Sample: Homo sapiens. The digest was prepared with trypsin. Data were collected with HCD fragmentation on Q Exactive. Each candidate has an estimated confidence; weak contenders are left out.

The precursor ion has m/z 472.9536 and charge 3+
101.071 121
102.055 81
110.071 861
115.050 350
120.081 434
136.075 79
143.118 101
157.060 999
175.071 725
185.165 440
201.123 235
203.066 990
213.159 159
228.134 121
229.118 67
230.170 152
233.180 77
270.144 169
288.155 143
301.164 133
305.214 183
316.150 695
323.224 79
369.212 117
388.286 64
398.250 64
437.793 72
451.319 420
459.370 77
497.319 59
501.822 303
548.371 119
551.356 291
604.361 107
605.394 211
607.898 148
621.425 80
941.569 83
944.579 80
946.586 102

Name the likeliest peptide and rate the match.
SDIVQLRGPK(+304.21)
Match confidence: secure, 99%

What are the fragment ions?
m/z 203.07: b2+
m/z 175.07: a2+
m/z 316.15: b3+
m/z 185.17: int(IV-CO)
m/z 451.32: y1+
m/z 501.82: y6++
m/z 551.36: y7++
m/z 201.12: int(DI-CO)
m/z 605.39: y3+
m/z 305.21: intact tag
m/z 213.16: int(IV)
m/z 607.90: y8++
m/z 288.16: a3+
m/z 101.07: imm Q
m/z 228.13: int(VQ)
m/z 548.37: y2+
m/z 437.79: y5++
m/z 229.12: int(DI)
m/z 398.25: int(QLR)
m/z 497.32: int(VQLR)

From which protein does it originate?
Vigilin (HDLBP, Q00341), residues 551 to 560.

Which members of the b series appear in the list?
b2 and b3.